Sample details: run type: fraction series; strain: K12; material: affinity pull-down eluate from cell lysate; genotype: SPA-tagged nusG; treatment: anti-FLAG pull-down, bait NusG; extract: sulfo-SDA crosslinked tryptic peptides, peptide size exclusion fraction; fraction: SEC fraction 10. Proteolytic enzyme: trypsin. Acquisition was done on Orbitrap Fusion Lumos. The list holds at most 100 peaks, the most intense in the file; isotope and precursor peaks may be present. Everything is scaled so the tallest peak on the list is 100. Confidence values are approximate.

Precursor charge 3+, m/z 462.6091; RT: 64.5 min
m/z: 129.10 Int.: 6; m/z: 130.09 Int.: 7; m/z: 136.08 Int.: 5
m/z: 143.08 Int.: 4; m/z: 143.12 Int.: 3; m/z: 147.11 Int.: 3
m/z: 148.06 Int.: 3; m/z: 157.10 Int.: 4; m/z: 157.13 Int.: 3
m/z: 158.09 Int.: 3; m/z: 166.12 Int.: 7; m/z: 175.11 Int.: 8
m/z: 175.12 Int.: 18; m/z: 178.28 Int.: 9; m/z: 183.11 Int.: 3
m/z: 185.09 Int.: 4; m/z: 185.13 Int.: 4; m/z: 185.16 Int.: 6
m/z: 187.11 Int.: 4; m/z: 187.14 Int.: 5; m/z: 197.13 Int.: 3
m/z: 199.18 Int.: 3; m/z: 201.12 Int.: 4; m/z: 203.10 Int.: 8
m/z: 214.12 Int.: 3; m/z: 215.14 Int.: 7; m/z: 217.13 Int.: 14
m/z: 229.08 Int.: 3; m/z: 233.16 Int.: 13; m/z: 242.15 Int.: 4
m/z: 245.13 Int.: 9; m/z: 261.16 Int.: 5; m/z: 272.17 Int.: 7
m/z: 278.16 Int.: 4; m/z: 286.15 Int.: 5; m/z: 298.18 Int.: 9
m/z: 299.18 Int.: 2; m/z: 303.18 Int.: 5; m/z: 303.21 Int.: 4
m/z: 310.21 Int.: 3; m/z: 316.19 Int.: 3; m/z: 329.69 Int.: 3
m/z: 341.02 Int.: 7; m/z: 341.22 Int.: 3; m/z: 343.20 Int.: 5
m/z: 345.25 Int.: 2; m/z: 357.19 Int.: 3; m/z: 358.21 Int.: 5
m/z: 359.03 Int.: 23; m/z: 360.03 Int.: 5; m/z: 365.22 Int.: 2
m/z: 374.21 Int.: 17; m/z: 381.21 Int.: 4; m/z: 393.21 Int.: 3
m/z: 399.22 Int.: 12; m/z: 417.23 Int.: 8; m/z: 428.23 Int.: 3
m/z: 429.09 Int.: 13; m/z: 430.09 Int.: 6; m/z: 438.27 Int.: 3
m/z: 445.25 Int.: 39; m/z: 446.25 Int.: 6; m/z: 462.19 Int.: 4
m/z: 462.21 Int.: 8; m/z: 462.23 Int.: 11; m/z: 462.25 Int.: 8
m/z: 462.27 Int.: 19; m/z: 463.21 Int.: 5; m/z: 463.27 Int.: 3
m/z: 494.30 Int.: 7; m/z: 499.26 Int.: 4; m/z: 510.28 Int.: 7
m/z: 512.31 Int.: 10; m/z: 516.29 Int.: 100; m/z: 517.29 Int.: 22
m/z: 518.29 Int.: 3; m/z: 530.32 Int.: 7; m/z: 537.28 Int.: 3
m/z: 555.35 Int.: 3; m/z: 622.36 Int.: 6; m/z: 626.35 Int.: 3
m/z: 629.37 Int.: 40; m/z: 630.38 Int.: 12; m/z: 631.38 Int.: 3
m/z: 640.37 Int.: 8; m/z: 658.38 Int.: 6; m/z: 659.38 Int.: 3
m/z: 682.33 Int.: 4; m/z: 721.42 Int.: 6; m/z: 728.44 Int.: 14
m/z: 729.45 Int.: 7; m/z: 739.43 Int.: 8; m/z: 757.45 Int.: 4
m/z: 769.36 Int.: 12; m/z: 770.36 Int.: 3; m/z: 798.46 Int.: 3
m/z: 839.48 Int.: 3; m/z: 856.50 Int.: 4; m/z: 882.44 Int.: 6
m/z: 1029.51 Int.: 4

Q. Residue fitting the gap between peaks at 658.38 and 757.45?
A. The peaks are 99.07 apart, matching valine (V) with residue mass 99.07.

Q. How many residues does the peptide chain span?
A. A total of 13 residues.

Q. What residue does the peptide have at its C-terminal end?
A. R, arginine.

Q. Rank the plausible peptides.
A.
#1 TTLTLQVIAAAQR - very high, 99%

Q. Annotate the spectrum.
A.
143.08,AA internal
157.13,IA-CO internal
158.09,y1-NH3
175.11,a2
175.12,y1
185.09,b2-H2O
185.13,IA internal
187.14,TL-CO internal
197.13,TL-H2O internal
203.10,b2
214.12,AAA internal
215.14,TL internal
242.15,LQ internal
286.15,y2-NH3
298.18,b3-H2O
299.18,b3-H2O isotope
303.18,y2
316.19,b3
341.22,LQV internal
343.20,TLQ internal
357.19,y3-NH3
374.21,y3
399.22,b4-H2O
417.23,b4
428.23,y4-NH3
445.25,y4
446.25,y4 isotope
499.26,y5-NH3
512.31,b5-H2O
516.29,y5
517.29,y5 isotope
518.29,y5 2nd isotope
530.32,b5
629.37,y6
630.38,y6 isotope
631.38,y6 2nd isotope
640.37,b6-H2O
658.38,b6
659.38,b6 isotope
728.44,y7
729.45,a7
739.43,b7-H2O
757.45,b7
839.48,y8-NH3
856.50,y8

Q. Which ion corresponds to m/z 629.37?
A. Ion y6 is the peak at m/z 629.37: the last 6 residues (IAAAQR), charge 1+.

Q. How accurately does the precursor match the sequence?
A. Theory gives m/z 462.6085; the error is then +1.2 ppm.